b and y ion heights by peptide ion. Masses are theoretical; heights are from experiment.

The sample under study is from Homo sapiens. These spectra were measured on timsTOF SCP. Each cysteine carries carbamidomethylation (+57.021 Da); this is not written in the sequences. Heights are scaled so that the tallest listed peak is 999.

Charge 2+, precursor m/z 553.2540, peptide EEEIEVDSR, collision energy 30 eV
BEGIN PEAKS
377.18   481 "y(3)+"
388.14   733 "b(3)+"
476.25   430 "y(4)+"
605.29   999 "y(5)+"
718.37   420 "y(6)+"
847.42   364 "y(7)+"
976.46   415 "y(8)+"
END PEAKS

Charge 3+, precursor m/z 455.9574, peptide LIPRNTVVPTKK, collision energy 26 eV
BEGIN PEAKS
227.18   267 "b(2)+"
275.21   214 "y(2)+"
376.26   278 "y(3)+"
473.31   320 "y(4)+"
521.82   272 "y(9)++"
570.35   999 "y(10)++"
572.38   262 "y(5)+"
626.89   259 "y(11)++"
695.42   196 "b(6)+"
772.49   143 "y(7)+"
794.49   272 "b(7)+"
END PEAKS

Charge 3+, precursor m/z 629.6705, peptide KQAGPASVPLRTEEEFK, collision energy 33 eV
BEGIN PEAKS
257.16   237 "b(2)+"
294.18   512 "y(2)+"
328.20   247 "b(3)+"
385.22   134 "b(4)+"
423.22   169 "y(3)+"
482.27   164 "b(5)+"
552.27   267 "y(4)+"
553.31   293 "b(6)+"
553.33   242 "b(11)++"
574.80   290 "y(9)++"
624.34   340 "y(10)++"
640.34   161 "b(7)+"
667.85   340 "y(11)++"
668.37   230 "b(13)++"
681.31   28 "y(5)+"
703.37   240 "y(12)++"
732.89   436 "b(14)++"
739.41   156 "b(8)+"
751.90   275 "y(13)++"
780.41   363 "y(14)++"
782.36   204 "y(6)+"
797.42   999 "b(15)++"
815.93   820 "y(15)++"
870.95   323 "b(16)++"
879.95   540 "y(16)++"
949.55   192 "b(10)+"
1051.54   108 "y(8)+"
1148.59   187 "y(9)+"
1247.66   366 "y(10)+"
1335.74   73 "b(13)+"
1502.78   50 "y(13)+"
END PEAKS

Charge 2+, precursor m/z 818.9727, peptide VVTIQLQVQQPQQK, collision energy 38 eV
BEGIN PEAKS
275.17   369 "y(2)+"
300.19   417 "b(3)+"
403.23   441 "y(3)+"
413.28   353 "b(4)+"
500.28   999 "y(4)+"
541.33   385 "b(5)+"
628.34   357 "y(5)+"
654.42   213 "b(6)+"
756.40   397 "y(6)+"
782.48   229 "b(7)+"
855.47   377 "y(7)+"
881.55   92 "b(8)+"
983.53   265 "y(8)+"
1009.60   237 "b(9)+"
1096.61   285 "y(9)+"
1224.67   281 "y(10)+"
END PEAKS

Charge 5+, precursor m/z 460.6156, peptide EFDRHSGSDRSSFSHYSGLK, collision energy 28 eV
BEGIN PEAKS
260.20   505 "y(2)+"
317.22   611 "y(3)+"
352.69   361 "y(6)++"
392.15   579 "b(3)+"
404.25   967 "y(4)+"
516.21   654 "b(9)++"
548.25   345 "b(4)+"
567.31   446 "y(5)+"
594.26   802 "b(10)++"
637.78   675 "b(11)++"
681.30   319 "b(12)++"
685.31   462 "b(5)+"
704.37   723 "y(6)+"
764.36   579 "y(14)++"
772.34   500 "b(6)+"
791.40   112 "y(7)+"
798.35   999 "b(14)++"
807.88   441 "y(15)++"
829.36   356 "b(7)+"
876.41   138 "y(16)++"
1020.43   425 "b(18)++"
END PEAKS

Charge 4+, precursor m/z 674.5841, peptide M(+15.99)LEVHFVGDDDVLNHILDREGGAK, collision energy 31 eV
BEGIN PEAKS
332.19   395 "y(4)+"
387.19   858 "b(6)++"
390.17   619 "b(3)+"
461.24   418 "y(5)+"
489.24   537 "b(4)+"
548.30   999 "y(10)++"
580.26   879 "b(10)++"
605.32   701 "y(11)++"
626.30   462 "b(5)+"
661.86   373 "y(12)++"
732.36   75 "y(7)+"
768.91   977 "y(14)++"
773.37   350 "b(6)+"
800.87   656 "b(14)++"
826.42   865 "y(15)++"
845.45   842 "y(8)+"
912.45   716 "y(17)++"
958.53   171 "y(9)+"
961.98   842 "y(18)++"
1035.52   679 "y(19)++"
1095.59   440 "y(10)+"
END PEAKS

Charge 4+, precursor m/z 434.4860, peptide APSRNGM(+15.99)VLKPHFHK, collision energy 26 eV
BEGIN PEAKS
284.17   255 "y(2)+"
397.23   999 "y(6)++"
431.24   886 "y(3)+"
568.30   646 "y(4)+"
665.35   511 "y(5)+"
793.45   240 "y(6)+"
906.53   473 "y(7)+"
END PEAKS

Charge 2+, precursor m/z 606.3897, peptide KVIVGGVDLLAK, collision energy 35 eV
BEGIN PEAKS
331.23   915 "y(3)+"
341.25   606 "b(3)+"
440.32   432 "b(4)+"
444.32   999 "y(4)+"
497.34   271 "b(5)+"
554.37   896 "b(6)+"
715.43   361 "y(7)+"
768.46   380 "b(8)+"
772.46   522 "y(8)+"
871.52   374 "y(9)+"
881.55   786 "b(9)+"
984.61   329 "y(10)+"
994.63   187 "b(10)+"
1065.67   516 "b(11)+"
1083.68   432 "y(11)+"
END PEAKS

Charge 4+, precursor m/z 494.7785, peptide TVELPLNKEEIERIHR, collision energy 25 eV
BEGIN PEAKS
201.12   627 "b(2)+"
330.17   728 "b(3)+"
425.26   558 "y(3)+"
443.25   256 "b(4)+"
476.77   689 "y(7)++"
541.29   929 "y(8)++"
581.36   565 "y(4)+"
605.34   441 "y(9)++"
662.36   775 "y(10)++"
718.90   627 "y(11)++"
767.43   999 "y(12)++"
767.43   983 "b(7)+"
901.49   271 "b(15)++"
END PEAKS

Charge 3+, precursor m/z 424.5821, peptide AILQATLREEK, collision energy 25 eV
BEGIN PEAKS
405.20   481 "y(3)+"
423.74   514 "y(7)++"
426.27   321 "b(4)+"
487.77   510 "y(8)++"
497.31   345 "b(5)+"
544.31   999 "y(9)++"
561.30   457 "y(4)+"
600.85   401 "y(10)++"
674.38   329 "y(5)+"
775.43   510 "y(6)+"
846.47   614 "y(7)+"
974.53   309 "y(8)+"
END PEAKS

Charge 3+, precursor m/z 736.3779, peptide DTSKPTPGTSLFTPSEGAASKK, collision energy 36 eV
BEGIN PEAKS
433.28   820 "y(4)+"
437.74   622 "y(9)++"
443.22   556 "b(9)++"
486.74   734 "b(10)++"
488.26   999 "y(10)++"
543.28   642 "b(11)++"
561.34   126 "y(6)+"
561.79   159 "y(11)++"
616.81   661 "b(12)++"
618.34   463 "y(12)++"
630.31   437 "b(6)+"
667.34   529 "b(13)++"
690.38   390 "y(7)+"
777.41   337 "y(8)+"
784.38   271 "b(8)+"
874.46   953 "y(9)+"
885.43   450 "b(9)+"
888.46   886 "y(18)++"
952.51   900 "y(19)++"
972.46   337 "b(10)+"
975.51   728 "y(10)+"
1085.55   351 "b(11)+"
1122.58   430 "y(11)+"
1232.62   232 "b(12)+"
END PEAKS

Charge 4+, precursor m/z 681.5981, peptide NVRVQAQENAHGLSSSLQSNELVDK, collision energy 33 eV
BEGIN PEAKS
359.19   825 "y(6)++"
361.21   912 "y(3)+"
474.29   644 "y(4)+"
603.33   999 "y(5)+"
709.37   492 "b(13)++"
717.38   550 "y(6)+"
796.40   290 "b(15)++"
796.44   369 "b(7)+"
804.41   413 "y(7)+"
839.92   521 "b(16)++"
896.46   391 "b(17)++"
932.47   152 "y(8)+"
END PEAKS

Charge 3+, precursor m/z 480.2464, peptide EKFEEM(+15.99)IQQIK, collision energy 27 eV
BEGIN PEAKS
260.20   325 "y(2)+"
388.26   412 "y(3)+"
453.24   999 "y(7)++"
516.31   412 "y(4)+"
534.26   367 "b(4)+"
591.30   302 "y(9)++"
629.40   243 "y(5)+"
663.30   298 "b(5)+"
776.43   463 "y(6)+"
810.33   445 "b(6)+"
END PEAKS